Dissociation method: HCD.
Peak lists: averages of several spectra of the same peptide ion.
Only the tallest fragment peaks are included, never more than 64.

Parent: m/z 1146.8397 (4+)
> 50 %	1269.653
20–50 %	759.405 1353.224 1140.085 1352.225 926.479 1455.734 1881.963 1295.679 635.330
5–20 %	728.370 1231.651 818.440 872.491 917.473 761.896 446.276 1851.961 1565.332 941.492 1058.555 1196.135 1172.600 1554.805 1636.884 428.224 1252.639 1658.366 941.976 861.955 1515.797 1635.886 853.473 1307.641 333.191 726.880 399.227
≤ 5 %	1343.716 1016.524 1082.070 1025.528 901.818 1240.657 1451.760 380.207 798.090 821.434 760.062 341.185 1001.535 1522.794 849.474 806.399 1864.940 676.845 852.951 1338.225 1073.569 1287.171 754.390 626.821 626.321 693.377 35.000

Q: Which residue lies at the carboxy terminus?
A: Arginine [R].

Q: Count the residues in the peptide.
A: A total of 42 residues.

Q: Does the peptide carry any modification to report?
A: No, none to report.

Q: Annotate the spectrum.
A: y3 (333.191) | y4 (446.276) | y7 (759.405) | y7++ (380.207) | y8 (872.491) | y9 (1001.535) | y10 (1058.555) | y11 (1172.600) | y12 (1269.653) | y12++ (635.330) | y13 (1455.734) | y13++ (728.370) | y14 (1554.805) | y17 (1881.963) | b7 (693.377) | b8 (849.474) | b12++ (676.845) | b13 (1451.760) | b14 (1522.794) | b14++ (761.896) | b15 (1635.886) | b15++ (818.440) | b16++ (861.955) | b17 (1851.961) | b17++ (926.479) | b19++ (1025.528) | b20++ (1082.070) | b21+++ (760.062) | b22++ (1196.135) | b23++ (1231.651) | b23+++ (821.434) | b24++ (1295.679) | b25++ (1352.225) | b25+++ (901.818) | b28++ (1515.797) | b29++ (1565.332) | b30++ (1658.366) | y12-NH3 (1252.639) | y12-H2O++ (626.321) | y12-NH3++ (626.821) | y17-NH3 (1864.940) | b16-H2O++ (852.951) | b17-H2O++ (917.473) | b19-H2O++ (1016.524) | b20-NH3++ (1073.569) | b24-NH3++ (1287.171) | b25-NH3++ (1343.716) | DLAQ internal (428.224) | b15 isotope (1636.884)

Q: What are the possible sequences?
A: VTGGLHQRPEYNVALSEPTLDLAQLPTEVWPNGELPTDLASR
Match confidence: 0.99